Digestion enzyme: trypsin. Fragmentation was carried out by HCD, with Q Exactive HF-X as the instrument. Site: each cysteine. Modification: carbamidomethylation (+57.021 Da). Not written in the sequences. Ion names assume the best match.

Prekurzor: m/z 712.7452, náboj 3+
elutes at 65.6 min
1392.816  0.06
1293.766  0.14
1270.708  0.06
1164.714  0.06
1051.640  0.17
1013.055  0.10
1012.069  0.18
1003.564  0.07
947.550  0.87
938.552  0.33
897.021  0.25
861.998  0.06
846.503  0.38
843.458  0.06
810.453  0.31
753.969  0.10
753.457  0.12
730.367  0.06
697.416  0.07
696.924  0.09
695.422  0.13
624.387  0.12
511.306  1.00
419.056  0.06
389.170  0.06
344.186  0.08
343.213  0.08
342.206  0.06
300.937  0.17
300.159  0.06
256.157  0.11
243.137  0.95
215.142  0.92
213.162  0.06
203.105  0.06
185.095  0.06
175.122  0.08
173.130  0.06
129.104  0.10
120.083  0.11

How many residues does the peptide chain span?
20 residues.

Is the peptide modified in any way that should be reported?
The answer is no.

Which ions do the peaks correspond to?
175.122 y1 +R, 343.213 y3 +PA, 511.306 y5 +PA, 256.157 y5^2, 624.387 y6 +I, 695.422 y7 +A, 810.453 y8 +D, 938.552 y9 +K, 1051.640 y10 +I, 1164.714 y11 +L, 1293.766 y12 +E, 1392.816 y13 +V, 696.924 y13^2, 753.457 y14^2 +L, 846.503 y16^2 +GE, 897.021 y17^2 +T, 947.550 y18^2 +T, 1012.069 y19^2 +E, 243.137 b2 +IE, 344.186 b3 +T, 843.458 b8, 861.998 b16^2, 1003.564 y19-17^2, 215.142 a2, 185.095 int(TT-18), 203.105 int(TT), 213.162 int(LV), 300.159 int(GEL), 342.206 int(ELV), 389.170 int(ETTG)

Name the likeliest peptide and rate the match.
IETTGELVELIKDAIPAPAR
Match probability: 99%

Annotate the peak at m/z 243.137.
The peak at m/z 243.137 is b2: the first 2 residues (IE), charge 1+.

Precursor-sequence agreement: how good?
The m/z calculates to 712.7352, so the error is +14.0 ppm.

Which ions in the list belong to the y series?
y1, y3, y5, y6, y7, y8, y9, y10, y11, y12, y13, y14, y16, y17, y18 and y19.